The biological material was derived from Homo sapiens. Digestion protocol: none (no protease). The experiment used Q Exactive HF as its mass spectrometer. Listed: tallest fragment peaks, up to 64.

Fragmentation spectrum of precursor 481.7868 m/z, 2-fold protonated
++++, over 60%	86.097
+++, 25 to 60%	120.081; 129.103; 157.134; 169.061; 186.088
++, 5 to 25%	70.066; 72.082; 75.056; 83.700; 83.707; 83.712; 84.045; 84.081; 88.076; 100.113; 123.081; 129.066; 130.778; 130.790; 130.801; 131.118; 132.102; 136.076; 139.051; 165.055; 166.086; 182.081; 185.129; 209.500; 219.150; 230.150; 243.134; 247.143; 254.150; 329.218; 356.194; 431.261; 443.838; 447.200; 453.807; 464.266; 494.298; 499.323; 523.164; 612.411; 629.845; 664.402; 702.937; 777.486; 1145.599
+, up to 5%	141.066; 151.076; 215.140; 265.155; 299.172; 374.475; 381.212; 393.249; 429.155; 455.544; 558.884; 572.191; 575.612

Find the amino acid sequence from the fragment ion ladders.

The precursor sits at m/z 481.7868 with charge 2+, so the neutral mass is 961.559 Da.

y series from the C-terminal end, starting value H2O + H+ (19.018):
y1 166.086: +147.068 = F
y2 265.155: +99.069 = V
y3 393.249: +128.094 = K
y4 494.298: +101.049 = T
y6 664.402: +170.104 = possibly A + V, or G + L/I
y7 777.486: +113.084 = L/I
MH+ minus the last y ion: 185.08 = possibly A + N, or G + Q

b ladder, starting at 1.007 for a proton, read from the N-terminus:
b2 186.088: +185.081 = possibly A + N, or G + Q
b3 299.172: +113.084 = L/I
b4 356.194: +57.022 = G

Joining the ladders at b 356.194 and y 494.298: 113.08 = L/I

Putting the steps together: [185.081]LGLTKVF. This is not a full sequence. L stands for leucine or isoleucine, which have the same mass.

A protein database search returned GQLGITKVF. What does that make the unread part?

Gap 185.081 -> GQ (185.080)
The peptide's calculated mass is 961.560 Da.

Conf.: confident
Labelled peaks: 72.082 is Imm-V, 84.045 is Imm-Q-NH3, 84.081 is Imm-K-NH3, 86.097 is Imm-L/I, 120.081 is Imm-F, 166.086 is y1, 169.061 is b2-NH3, 186.088 is b2, 247.143 is y2-H2O, 265.155 is y2, 299.172 is b3, 329.218 is int(TKV), 356.194 is b4, 393.249 is y3, 494.298 is y4, 664.402 is y6, 777.486 is y7